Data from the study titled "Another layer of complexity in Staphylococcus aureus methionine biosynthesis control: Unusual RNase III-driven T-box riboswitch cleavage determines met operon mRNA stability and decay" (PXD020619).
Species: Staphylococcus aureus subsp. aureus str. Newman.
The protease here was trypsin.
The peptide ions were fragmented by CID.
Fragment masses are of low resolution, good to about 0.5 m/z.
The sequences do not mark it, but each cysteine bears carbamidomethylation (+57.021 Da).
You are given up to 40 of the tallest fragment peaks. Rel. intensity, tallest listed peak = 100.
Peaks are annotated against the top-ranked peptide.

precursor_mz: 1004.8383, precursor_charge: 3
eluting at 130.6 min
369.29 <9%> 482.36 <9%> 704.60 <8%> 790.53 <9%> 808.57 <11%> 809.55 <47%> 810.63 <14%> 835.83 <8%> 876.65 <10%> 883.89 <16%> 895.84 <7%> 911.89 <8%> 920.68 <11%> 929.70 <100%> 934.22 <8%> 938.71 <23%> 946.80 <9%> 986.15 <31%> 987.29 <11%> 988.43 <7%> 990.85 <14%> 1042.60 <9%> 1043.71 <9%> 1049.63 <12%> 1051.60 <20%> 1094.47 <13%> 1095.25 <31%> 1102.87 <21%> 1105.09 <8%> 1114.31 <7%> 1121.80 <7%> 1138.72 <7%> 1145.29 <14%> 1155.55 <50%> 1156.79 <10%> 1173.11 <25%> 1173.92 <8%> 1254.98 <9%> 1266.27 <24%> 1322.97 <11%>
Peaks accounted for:
- 369.29: y3 +PSR[+10.0083]
- 482.36: y4 +L
- 809.55: y7 +PMV
- 938.71: y8 +E
- 1051.60: y9 +L
- 929.70: y16^2
- 986.15: y17^2 +I
- 808.57: b7
- 1042.60: b9 +SF
- 1155.55: b10 +I
- 1102.87: b19^2
- 1266.27: b22^2 +PMV
- 1322.97: b23^2 +L
- 790.53: b7-18
- 1138.72: b10-17
- 920.68: y16-18^2 or y8-18
- 810.63: y7 iso1
Putative peptide: DINK[+8.0142]ETVSFIPNYDDTTLEPMVLPSR[+10.0083]
Confidence: 0.90
Calculated mass: 3011.4917 Da
Mass error: +0.5 ppm
Share of listed intensity explained: 61%
Cleavages seen: 8 of 25
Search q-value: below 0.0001
Residues the ladder does not order: D1-V7, S8-F9, P11-T17, P20-V22, P24-R26